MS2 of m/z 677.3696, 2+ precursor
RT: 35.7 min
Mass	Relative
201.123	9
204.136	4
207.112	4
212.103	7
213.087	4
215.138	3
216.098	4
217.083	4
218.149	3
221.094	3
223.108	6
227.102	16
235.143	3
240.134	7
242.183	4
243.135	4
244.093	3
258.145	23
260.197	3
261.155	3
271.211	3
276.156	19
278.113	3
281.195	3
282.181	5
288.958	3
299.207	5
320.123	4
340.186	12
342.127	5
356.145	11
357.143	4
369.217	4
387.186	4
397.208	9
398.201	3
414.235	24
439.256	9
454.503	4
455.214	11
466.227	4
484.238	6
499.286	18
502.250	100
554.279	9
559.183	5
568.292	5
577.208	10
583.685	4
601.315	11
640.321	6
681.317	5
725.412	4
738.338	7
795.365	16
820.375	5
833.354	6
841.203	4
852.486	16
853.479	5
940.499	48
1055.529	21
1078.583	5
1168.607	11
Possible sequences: {"(+57.02)-KLDPEIVPEEK": "75%", "K(+57.02)LDPEIVPEEK": "15%"}
These differ only in where the modification sits.
Protein match: mRNA cap guanine-N(7) methyltransferase (RNMT, O43148) | Location: 83-93 | Species: Homo sapiens | Neutral mass: 1352.725 Da
Marked peaks under the best match: internal DP = 213.087, internal EI-CO = 215.138, internal PE = 227.102, internal EI = 243.135, y2-H2O = 258.145, a2 = 271.211, y2 = 276.156, b2-H2O = 281.195, b2-NH3 = 282.181, b2 = 299.207, internal PEI = 340.186, internal DPE = 342.127, internal PEE = 356.145, y3-H2O = 387.186, b3-NH3 = 397.208, b3 = 414.235, internal PEIV = 439.256, internal LDPE = 455.214, y4-H2O = 484.238, y4 = 502.250, y5 = 601.315, b5 = 640.321, b7 = 852.486, y8 = 940.499, y9 = 1055.529, b9 = 1078.583, y10 = 1168.607

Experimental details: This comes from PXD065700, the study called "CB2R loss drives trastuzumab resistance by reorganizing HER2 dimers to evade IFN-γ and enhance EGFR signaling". Sample source (organism): Homo sapiens. Sample details: strain: HEK293T; material: cells; genotype: wild type. Protease: trypsin. The peptide ions were fragmented by HCD; the mass spectrometer was Q Exactive.